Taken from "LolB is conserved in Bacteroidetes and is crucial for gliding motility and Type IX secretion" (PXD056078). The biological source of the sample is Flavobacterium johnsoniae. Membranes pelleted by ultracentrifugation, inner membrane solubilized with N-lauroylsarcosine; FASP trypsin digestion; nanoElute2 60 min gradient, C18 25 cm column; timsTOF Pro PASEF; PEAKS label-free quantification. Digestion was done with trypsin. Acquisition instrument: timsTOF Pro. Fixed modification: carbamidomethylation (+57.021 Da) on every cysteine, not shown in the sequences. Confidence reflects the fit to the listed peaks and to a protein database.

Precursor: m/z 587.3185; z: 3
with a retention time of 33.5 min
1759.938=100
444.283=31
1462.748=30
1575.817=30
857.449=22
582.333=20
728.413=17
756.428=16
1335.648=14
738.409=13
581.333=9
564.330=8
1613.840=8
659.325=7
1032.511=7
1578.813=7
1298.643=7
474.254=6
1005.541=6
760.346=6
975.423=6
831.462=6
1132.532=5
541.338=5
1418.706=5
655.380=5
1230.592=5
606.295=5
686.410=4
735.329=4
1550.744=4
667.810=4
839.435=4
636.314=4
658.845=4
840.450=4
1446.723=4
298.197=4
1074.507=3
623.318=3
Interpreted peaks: 444.283 y4, 581.333 y5, 728.413 y6, 857.449 y7, 1462.748 y12, 1575.817 y13, 541.338 b5, 655.380 b6, 756.428 b7, 658.845 b11^2+, 1613.840 b14, 839.435 y7-H2O, 738.409 b7-H2O, 1298.643 b11-H2O, 1759.938 precursor
Candidate sequences:
  ALIKDNTFEFHPISK 0.99
Theoretical neutral mass: 1758.9305 Da | Error: +1.8 ppm | Matched intensity: 67% | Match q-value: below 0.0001 | Measured neutral mass: 1758.934 Da